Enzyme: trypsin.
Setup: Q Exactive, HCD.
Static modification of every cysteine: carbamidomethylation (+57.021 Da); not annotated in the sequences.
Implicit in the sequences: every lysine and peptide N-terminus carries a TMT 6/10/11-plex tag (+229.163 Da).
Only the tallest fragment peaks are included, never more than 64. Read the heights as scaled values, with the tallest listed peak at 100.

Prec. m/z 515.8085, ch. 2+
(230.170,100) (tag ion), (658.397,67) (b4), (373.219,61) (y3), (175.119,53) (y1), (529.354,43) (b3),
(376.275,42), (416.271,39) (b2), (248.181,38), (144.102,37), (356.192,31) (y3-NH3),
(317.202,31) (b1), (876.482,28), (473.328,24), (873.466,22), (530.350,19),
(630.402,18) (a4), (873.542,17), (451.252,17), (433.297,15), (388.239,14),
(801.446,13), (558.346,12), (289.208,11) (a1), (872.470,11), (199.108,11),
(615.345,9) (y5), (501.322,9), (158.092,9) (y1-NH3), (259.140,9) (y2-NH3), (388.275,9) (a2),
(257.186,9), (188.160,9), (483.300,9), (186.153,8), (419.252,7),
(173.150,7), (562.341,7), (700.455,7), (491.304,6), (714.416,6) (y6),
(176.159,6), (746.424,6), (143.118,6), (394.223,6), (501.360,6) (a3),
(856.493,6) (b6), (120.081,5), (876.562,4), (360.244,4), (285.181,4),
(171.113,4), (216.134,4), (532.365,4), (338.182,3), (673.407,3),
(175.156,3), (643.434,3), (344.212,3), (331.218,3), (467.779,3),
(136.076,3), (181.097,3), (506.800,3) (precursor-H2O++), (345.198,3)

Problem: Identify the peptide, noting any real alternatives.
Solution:
1. SVLEPTR	good